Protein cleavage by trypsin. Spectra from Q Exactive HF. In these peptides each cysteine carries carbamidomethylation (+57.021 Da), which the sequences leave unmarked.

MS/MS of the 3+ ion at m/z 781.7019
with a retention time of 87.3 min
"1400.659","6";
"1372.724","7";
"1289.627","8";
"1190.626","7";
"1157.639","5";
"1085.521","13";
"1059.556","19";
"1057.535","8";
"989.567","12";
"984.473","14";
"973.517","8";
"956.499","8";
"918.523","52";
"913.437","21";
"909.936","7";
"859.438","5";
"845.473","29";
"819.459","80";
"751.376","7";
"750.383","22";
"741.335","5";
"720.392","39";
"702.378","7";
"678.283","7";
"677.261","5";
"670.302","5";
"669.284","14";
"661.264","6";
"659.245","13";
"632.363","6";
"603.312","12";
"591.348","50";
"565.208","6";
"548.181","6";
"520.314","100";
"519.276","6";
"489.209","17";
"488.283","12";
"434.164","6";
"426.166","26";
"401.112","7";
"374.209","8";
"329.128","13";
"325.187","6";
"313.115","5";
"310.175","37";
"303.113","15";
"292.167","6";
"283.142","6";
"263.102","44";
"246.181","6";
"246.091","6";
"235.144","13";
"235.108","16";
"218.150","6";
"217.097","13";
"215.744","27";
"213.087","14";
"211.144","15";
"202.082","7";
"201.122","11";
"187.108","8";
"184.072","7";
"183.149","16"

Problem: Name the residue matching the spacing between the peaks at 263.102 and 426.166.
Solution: The gap is 163.064, which matches tyrosine (Y), residue mass 163.063.

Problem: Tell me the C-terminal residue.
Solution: The residue is lysine (K).

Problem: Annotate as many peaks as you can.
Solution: 488.283: y4 | 603.312: y5 +D | 750.383: y6 +F | 913.437: y7 +Y | 984.473: y8 +A | 1085.521: y9 +T | 1289.627: y11 +GF | 909.936: y16²⁺ | 263.102: b2 +FD | 426.166: b3 +Y | 1400.659: y12-NH3 | 235.108: a2

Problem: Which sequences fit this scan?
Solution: {"FDYVTGDKQGFTAYFDNNLK": "99%"}

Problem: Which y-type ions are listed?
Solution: y4, y5, y6, y7, y8, y9, y11 and y16.

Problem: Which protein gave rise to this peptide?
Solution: Ribosome biogenesis GTPase YqeH (yqeH, A0AAX1K293), residues 268 to 287.

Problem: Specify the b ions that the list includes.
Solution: b2 and b3.